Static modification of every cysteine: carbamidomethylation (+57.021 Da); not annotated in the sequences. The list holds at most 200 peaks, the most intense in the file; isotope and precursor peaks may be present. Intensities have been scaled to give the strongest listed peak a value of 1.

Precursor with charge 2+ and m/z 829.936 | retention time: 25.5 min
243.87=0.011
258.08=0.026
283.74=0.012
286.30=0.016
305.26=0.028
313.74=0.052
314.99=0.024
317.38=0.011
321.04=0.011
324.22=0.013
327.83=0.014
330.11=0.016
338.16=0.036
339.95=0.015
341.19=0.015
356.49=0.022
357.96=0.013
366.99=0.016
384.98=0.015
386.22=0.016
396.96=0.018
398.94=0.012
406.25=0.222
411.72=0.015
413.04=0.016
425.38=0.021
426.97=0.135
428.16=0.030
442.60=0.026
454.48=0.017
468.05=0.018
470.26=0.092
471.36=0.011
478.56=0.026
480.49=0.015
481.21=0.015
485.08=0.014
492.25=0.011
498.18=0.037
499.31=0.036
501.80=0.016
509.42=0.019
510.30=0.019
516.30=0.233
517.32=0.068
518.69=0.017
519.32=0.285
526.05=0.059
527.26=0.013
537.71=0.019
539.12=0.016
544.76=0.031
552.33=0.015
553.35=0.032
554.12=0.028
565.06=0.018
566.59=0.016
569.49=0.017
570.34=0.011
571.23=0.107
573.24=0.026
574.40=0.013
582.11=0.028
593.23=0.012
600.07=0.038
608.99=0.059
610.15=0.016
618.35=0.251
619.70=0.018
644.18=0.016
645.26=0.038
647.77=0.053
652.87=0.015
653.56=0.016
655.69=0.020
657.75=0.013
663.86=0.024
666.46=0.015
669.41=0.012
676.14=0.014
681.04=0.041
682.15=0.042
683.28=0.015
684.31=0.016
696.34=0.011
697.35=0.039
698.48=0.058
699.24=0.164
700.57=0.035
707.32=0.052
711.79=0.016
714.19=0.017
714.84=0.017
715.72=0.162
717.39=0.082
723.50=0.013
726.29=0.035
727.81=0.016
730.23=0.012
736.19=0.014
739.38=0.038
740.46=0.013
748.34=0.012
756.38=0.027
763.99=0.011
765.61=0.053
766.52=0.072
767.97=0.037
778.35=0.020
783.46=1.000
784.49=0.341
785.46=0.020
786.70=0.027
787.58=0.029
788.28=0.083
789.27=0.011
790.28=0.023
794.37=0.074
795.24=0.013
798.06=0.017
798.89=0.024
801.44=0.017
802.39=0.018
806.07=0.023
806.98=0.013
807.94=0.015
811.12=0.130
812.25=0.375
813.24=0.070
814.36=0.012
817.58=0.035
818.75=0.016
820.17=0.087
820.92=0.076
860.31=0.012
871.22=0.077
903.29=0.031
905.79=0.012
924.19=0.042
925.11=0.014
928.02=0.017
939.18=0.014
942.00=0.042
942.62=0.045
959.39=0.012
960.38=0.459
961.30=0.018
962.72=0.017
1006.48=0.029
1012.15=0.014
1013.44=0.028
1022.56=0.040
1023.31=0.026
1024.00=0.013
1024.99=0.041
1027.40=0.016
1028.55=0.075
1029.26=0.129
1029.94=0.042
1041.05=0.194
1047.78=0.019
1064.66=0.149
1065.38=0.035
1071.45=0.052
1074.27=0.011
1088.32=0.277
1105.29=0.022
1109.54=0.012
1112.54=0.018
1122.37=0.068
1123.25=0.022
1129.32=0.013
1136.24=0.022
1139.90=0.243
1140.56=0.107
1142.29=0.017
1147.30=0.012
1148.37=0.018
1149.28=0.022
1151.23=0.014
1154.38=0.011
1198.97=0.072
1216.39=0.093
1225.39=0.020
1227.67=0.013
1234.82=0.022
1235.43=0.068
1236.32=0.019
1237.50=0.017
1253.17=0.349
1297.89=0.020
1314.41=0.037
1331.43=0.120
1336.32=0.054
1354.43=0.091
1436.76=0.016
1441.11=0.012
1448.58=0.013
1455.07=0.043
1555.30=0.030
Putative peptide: LDVDQQGDAVVITTGK (secure, 99%)
Modifications: none | Formula: C70H119N19O27 | Protein: Glycoside hydrolase family 31 (Amuc_1008, B2UQU9) | Protein's organism: Akkermansia muciniphila | Neutral mass: 1657.857 Da
What each peak is: 960.38: y10; 1253.17: b12; 519.32: y5; 1088.32: y11; 618.35: y6; 406.25: y4; 699.24: b6; 715.72: y14++; 1331.43: y13; 1140.56: b11; 571.23: b5; 1216.39: y12; 1354.43: b13; 788.28: y8; 717.39: y7; 871.22: b8; 1235.43: b12-H2O; 1122.37: b11-H2O; 1071.45: y11-NH3; 682.15: b6-NH3; 924.19: b9-H2O; 681.04: b6-H2O; 1314.41: y13-NH3; 903.29: y9; 756.38: b7; 1023.31: b10-H2O; 1236.32: b12-H2O isotope; 961.30: y10 isotope; 683.28: b6-NH3 isotope; 925.11: b9-H2O isotope; 789.27: y8 isotope

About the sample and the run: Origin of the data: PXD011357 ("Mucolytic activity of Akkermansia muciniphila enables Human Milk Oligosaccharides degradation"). Sample: Akkermansia muciniphila ATCC BAA-835. Recorded for this sample: strain: Muc T (ATCC BAA-835); material: cells; genotype: wild type; medium: basal medium with 0.5% purified mucin; time: 15 h. The protease here was trypsin. The mass spectrometer used was LTQ Orbitrap, with CID as the fragmentation method. The fragment scans are low resolution (about ±0.5 m/z).